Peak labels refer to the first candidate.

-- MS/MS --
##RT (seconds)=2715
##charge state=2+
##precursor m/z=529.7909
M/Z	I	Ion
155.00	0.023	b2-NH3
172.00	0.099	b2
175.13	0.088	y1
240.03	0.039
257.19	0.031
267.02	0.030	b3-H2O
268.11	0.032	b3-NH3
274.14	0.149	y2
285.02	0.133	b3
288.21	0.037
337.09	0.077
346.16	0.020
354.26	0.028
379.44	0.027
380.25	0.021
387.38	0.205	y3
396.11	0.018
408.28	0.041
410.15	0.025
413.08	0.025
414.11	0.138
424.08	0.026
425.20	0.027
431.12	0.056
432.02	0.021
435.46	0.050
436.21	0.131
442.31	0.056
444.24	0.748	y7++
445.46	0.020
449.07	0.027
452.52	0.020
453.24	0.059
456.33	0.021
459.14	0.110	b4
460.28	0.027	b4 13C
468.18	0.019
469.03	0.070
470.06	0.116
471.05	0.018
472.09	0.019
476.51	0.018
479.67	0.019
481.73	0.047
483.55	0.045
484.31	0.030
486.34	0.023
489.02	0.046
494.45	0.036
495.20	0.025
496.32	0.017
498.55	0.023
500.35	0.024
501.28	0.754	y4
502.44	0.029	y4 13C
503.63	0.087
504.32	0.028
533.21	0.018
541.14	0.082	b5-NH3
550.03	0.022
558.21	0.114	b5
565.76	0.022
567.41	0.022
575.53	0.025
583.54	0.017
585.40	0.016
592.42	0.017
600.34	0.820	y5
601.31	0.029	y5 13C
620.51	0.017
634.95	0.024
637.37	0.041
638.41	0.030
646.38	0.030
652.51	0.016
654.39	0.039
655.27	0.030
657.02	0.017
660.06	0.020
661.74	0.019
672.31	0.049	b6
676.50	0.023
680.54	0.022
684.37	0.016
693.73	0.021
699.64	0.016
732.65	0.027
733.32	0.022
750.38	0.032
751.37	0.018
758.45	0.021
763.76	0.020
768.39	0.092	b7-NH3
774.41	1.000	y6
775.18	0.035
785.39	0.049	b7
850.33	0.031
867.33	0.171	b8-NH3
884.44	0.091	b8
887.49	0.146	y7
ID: GNLC[Propionamide]VNLVR
Probability correct: 60%
Close rivals: GNLC[Propionamide]VNIVR, 30%
I/L variants: identical fragment masses.

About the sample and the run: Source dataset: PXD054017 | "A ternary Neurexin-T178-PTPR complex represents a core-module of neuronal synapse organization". The study's record names Mus musculus and Rattus norvegicus. Conditions of this sample: material: brain membrane fraction; treatment: affinity purification with anti-NRX3; method: Orbitrap Elite, CID top10. The proteins underwent trypsin digestion. Fragmentation technique: CID. The fragment scans are low resolution (about ±0.5 m/z).